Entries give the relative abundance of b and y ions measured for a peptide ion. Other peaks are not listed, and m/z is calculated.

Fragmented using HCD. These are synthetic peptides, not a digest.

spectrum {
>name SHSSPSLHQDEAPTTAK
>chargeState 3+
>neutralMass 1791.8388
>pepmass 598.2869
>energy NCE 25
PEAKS
[147.113,6] (y1),
[225.098,50] (b2),
[312.130,6] (b3),
[417.199,14] (b8++),
[481.228,7] (b9++),
[549.265,10] (y10++),
[696.331,7] (b7),
[697.849,7] (y13++),
[741.365,13] (y14++),
[784.881,100] (y15++),
[788.355,7] (b15++),
[823.874,6] (b16++),
[832.405,9] (y8),
[960.463,8] (y9)
}

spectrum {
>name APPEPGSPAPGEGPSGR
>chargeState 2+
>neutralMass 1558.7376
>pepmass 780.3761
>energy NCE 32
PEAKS
[169.097,31] (b2),
[175.119,1] (y1),
[266.150,10] (b3),
[378.685,3] (y8++),
[395.193,23] (b4),
[462.730,2] (y10++),
[473.247,10] (y5),
[506.246,2] (y11++),
[583.283,24] (y13++),
[636.299,5] (b7),
[659.311,1] (y7),
[696.331,8] (y15++),
[744.857,100] (y16++),
[756.363,18] (y8),
[804.389,2] (b9),
[924.453,26] (y10),
[1011.485,5] (y11),
[1068.507,9] (y12),
[1165.560,82] (y13),
[1294.602,7] (y14),
[1391.655,54] (y15)
}

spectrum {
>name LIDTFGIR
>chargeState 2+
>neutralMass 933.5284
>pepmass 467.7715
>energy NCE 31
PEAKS
[175.119,5] (y1),
[227.175,9] (b2),
[288.203,1] (y2),
[297.174,1] (y5++),
[342.202,2] (b3),
[345.224,5] (y3),
[411.229,1] (y7++),
[443.250,1] (b4),
[492.293,7] (y4),
[593.341,24] (y5),
[647.340,1] (b6),
[708.367,100] (y6),
[821.452,14] (y7)
}

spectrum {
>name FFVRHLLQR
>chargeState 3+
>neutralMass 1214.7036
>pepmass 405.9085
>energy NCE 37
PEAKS
[175.119,100] (y1),
[295.144,8] (b2),
[303.178,25] (y2),
[333.706,14] (y5++),
[411.756,6] (y6++),
[416.262,45] (y3),
[461.291,48] (y7++),
[529.346,39] (y4),
[534.825,69] (y8++),
[550.314,17] (b4),
[666.405,46] (y5),
[687.373,6] (b5)
}

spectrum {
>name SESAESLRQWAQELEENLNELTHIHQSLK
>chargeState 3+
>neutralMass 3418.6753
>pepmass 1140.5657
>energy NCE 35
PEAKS
[147.113,27] (y1),
[217.082,51] (b2),
[260.197,20] (y2),
[304.114,17] (b3),
[347.229,38] (y3),
[475.287,35] (y4),
[603.336,8] (y10++),
[612.346,100] (y5),
[623.297,16] (b11++),
[687.326,22] (b12++),
[725.430,38] (y6),
[751.847,47] (b13++),
[838.442,9] (y14++),
[860.411,27] (b8),
[862.489,45] (y7),
[963.537,39] (y8),
[988.469,31] (b9),
[1076.621,26] (y9),
[1174.549,41] (b10),
[1205.664,17] (y10),
[1245.586,59] (b11),
[1319.707,41] (y11),
[1373.644,31] (b12),
[1432.791,10] (y12),
[1502.687,27] (b13),
[1546.834,14] (y13),
[1615.771,10] (b14)
}